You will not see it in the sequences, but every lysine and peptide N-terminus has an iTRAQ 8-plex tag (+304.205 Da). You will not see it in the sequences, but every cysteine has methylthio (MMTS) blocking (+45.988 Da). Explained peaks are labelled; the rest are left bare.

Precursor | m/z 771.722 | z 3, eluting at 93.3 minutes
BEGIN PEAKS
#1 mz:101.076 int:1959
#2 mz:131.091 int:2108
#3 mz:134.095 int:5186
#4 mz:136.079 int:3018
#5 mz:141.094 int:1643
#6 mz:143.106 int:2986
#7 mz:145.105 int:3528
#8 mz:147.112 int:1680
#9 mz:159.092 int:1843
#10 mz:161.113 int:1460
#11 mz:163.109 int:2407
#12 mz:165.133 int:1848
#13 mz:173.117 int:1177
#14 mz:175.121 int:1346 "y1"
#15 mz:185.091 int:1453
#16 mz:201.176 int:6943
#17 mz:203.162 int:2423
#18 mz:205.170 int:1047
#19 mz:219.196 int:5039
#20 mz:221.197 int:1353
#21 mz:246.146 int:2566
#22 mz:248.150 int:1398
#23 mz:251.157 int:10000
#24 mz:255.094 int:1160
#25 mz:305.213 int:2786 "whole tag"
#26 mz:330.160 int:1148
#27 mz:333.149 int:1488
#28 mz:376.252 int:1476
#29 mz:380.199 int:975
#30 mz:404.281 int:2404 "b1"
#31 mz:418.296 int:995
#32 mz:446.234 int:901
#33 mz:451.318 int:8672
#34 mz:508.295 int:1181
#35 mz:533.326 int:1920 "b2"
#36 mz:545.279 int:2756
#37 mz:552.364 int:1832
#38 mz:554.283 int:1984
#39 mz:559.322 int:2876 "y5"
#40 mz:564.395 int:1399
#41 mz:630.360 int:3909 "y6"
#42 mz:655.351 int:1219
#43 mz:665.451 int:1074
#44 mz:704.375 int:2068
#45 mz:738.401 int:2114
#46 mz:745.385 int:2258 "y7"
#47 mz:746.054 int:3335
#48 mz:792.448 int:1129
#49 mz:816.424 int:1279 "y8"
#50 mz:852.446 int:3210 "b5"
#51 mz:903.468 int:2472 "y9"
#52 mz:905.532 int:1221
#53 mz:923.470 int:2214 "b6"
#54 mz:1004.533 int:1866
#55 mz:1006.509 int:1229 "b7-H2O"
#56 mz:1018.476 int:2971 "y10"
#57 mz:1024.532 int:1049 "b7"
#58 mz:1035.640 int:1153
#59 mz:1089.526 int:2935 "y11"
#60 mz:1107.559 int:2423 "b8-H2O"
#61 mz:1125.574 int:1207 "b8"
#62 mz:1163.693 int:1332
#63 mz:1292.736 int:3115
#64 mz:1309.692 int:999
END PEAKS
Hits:
- VEFGDATTVADSADAPSISR (secure, 99%)
Molecular formula: C91[13C]7H157N26[15N]O37 | Calculated mass: 2312.1439 Da | Bond coverage: 14 of 19 | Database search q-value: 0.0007 | Protein: Pyrophosphate--fructose 6-phosphate 1-phosphotransferase subunit alpha (PFP-ALPHA, A0A6A4P7T3) | Observed mass: 2312.144 Da | Residues whose order the peaks leave open: F3-D5, P16-S19

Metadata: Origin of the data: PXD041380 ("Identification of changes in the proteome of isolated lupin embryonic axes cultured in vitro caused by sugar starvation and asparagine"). Species in the dataset: Lupinus albus and Lupinus mutabilis. Sample details: material: embryonic axes; time: 96 h in vitro culture; medium: Heller medium. Proteolysis: trypsin. Data were collected on Q Exactive.